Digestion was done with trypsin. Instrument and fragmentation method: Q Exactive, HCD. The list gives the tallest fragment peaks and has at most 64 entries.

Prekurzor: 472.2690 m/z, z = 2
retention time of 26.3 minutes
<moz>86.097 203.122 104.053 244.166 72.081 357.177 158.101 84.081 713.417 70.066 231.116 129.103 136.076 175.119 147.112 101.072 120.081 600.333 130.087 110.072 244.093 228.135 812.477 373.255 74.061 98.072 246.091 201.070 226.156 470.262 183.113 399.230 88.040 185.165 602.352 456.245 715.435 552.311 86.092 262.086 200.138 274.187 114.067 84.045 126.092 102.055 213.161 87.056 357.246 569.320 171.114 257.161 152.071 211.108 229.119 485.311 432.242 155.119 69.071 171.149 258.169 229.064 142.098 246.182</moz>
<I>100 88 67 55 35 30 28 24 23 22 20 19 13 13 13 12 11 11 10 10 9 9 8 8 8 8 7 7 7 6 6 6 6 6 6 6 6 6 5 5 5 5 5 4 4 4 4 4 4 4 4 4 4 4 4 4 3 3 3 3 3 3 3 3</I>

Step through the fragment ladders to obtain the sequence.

In neutral form, the 2+ precursor at m/z 472.2690 has a mass of 942.523 Da.

y-ion ladder, read starting at the C-terminus, from H2O plus a proton (19.018):
y1 147.112: +128.094 = K
y2 244.166: +97.054 = P
y3 357.246: +113.080 = L/I
y4 485.311: +128.065 = Q
y5 600.333: +115.022 = D
y6 713.417: +113.084 = L/I
y7 812.477: +99.060 = V
What is left from the last y ion to MH+: 131.05 = M

Peptide match MVIDQIPK; calc. mass 942.521 Da. The ladders do not distinguish L from I.

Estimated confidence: very high, 99%
Peak assignments:
| m/z | ion |
|---|---|
| 70.066 | imm(P) |
| 72.081 | imm(V) |
| 84.045 | imm(Q-NH3) |
| 84.081 | imm(K-NH3) |
| 86.097 | imm(L/I) |
| 88.040 | imm(D) |
| 101.072 | imm(Q) |
| 104.053 | imm(M) |
| 129.103 | y1-H2O |
| 130.087 | y1-NH3 |
| 147.112 | y1 |
| 185.165 | internal VI-CO |
| 203.122 | a2 |
| 213.161 | internal VI |
| 226.156 | y2-H2O |
| 229.119 | internal ID |
| 231.116 | b2 |
| 244.093 | internal DQ |
| 244.166 | y2 |
| 357.177 | internal IDQ |
| 357.246 | y3 |
| 456.245 | internal VIDQ |
| 470.262 | internal IDQI |
| 485.311 | y4 |
| 600.333 | y5 |
| 713.417 | y6 |
| 812.477 | y7 |